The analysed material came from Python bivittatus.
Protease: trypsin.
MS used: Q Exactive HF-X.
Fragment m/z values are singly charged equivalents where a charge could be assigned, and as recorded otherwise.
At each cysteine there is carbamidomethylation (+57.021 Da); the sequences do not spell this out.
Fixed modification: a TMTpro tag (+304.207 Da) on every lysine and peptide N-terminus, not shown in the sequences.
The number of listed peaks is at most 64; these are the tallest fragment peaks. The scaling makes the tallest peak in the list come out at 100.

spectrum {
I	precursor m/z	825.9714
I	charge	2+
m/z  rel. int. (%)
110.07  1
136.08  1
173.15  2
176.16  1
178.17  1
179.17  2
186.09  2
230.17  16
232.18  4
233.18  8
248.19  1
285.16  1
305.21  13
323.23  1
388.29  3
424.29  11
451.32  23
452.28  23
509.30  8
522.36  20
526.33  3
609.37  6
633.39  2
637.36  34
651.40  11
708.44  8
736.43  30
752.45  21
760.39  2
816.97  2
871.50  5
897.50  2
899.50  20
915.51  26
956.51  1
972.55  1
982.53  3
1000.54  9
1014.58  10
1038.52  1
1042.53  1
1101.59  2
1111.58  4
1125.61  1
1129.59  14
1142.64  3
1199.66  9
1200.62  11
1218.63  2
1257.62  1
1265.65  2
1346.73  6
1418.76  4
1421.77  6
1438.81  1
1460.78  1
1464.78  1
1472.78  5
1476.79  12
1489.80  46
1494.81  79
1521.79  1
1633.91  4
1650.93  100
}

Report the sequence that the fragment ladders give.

The precursor, m/z 825.9714 with charge state 2+, has neutral mass 1649.928 Da.

Take water plus a proton (19.018) as the start and read the y series from the C-terminus:
y1 451.32: +432.30 = K(+304.21)
y2 522.36: +71.04 = A
y3 651.40: +129.04 = E
y4 752.45: +101.05 = T
y5 915.51: +163.06 = Y
y6 1014.58: +99.07 = V
y7 1142.64: +128.06 = Q
y8 1199.66: +57.02 = G
What is left from the last y ion to MH+: 451.28 = F with the terminal +304.21

b series from the N-terminal end, starting value H+ (1.007):
b1 452.28: +451.27 = F with the terminal +304.21
b2 509.30: +57.02 = G
b3 637.36: +128.06 = Q
b4 736.43: +99.07 = V
b5 899.50: +163.07 = Y
b6 1000.54: +101.04 = T
b7 1129.59: +129.05 = E
b8 1200.62: +71.03 = A
Difference between MH+ less water and the last b ion: 432.30 = K(+304.21)

We match the spectrum to FGQVYTEAK, calculated mass 1649.927 Da.

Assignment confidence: very strong, 99%
Fragment matches: imm. Y 136.08; int(GQ) 186.09; int(GQV) 285.16; intact tag 305.21; a1 424.29; y1 451.32; b1 452.28; b2 509.30; y2 522.36; a3 609.37; y3-H2O 633.39; b3 637.36; y3 651.40; a4 708.44; b4 736.43; y4 752.45; precursor-H2O^2 816.97; a5 871.50; y5-H2O 897.50; b5 899.50; y5 915.51; a6 972.55; b6-H2O 982.53; b6 1000.54; y6 1014.58; a7 1101.59; b7-H2O 1111.58; y7-NH3 1125.61; b7 1129.59; y7 1142.64; y8 1199.66; b8 1200.62; precursor 1650.93